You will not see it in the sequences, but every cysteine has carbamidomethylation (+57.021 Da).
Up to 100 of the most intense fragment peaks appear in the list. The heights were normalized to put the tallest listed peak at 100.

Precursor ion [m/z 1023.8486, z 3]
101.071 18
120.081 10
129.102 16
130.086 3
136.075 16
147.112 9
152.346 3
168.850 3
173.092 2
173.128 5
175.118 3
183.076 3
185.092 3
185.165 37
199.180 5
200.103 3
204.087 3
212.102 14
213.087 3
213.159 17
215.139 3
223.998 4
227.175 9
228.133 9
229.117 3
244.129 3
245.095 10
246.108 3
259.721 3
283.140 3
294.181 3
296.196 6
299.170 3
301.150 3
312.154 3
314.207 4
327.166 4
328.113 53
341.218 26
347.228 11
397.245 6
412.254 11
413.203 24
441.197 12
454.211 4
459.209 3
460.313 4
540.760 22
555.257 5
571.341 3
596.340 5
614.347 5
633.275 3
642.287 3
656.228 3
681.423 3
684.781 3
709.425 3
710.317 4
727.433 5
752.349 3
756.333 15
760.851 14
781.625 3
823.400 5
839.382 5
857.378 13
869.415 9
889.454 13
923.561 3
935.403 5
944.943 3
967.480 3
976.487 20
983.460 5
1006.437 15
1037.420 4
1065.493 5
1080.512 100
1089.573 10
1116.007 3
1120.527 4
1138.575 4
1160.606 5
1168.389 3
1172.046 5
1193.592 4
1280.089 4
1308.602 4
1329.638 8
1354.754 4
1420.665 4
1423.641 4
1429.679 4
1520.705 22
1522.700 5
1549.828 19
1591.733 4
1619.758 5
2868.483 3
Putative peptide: IVQATTLLTMDKYAPDDIPNINSTCFK (confidence 99%)
Modified residues: only the fixed ones
Formula: C135H217N33O44S2
Precursor error: +1.3 ppm
Cleavages seen: 18 of 26
Source protein: Afadin (AFDN, P55196)
Residues: 846-872
Residues the ladder does not order: I1-V2, L8-Y13
Peak identities:
- y1, 147.112
- y2, 294.181
- y3, 454.211
- y4, 555.257
- y5, 642.287
- y6, 756.333
- y7, 869.415
- y8, 983.460
- y9, 1080.512
- y9^2+, 540.760
- y10, 1193.592
- y12, 1423.641
- y13, 1520.705
- y13^2+, 760.851
- y14, 1591.733
- y20^2+, 1172.046
- y23^2+, 1329.638
- b2, 213.159
- b3, 341.218
- b4, 412.254
- b6, 614.347
- b7, 727.433
- b14, 1549.828
- y1-H2O, 129.102
- y1-NH3, 130.086
- y13-NH3^2+, 752.349
- y25-NH3^2+, 1420.665
- b6-H2O, 596.340
- b7-H2O, 709.425
- b9-H2O, 923.561
- a2, 185.165
- int. AT, 173.092
- int. PD-CO, 185.092
- int. LL-CO, 199.180
- int. QA, 200.103
- int. PN, 212.102
- int. PD, 213.087
- int. TL, 215.139
- int. LL, 227.175
- int. VQ, 228.133
- int. DI, 229.117
- int. DK, 244.129
- int. QAT-H2O, 283.140
- int. VQA, 299.170
- int. QAT, 301.150
- int. PDD, 328.113
- int. PDDI, 441.197
- immonium Q, 101.071
- immonium F, 120.081
- immonium Y, 136.075

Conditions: Taxonomy: Homo sapiens. Sample conditions: method: strong cation exchange fractionation; extract: strong cation exchange peptide fraction; fraction: SCX fraction 5. Digestion of the proteins employed trypsin. MS2 fragmentation method: HCD.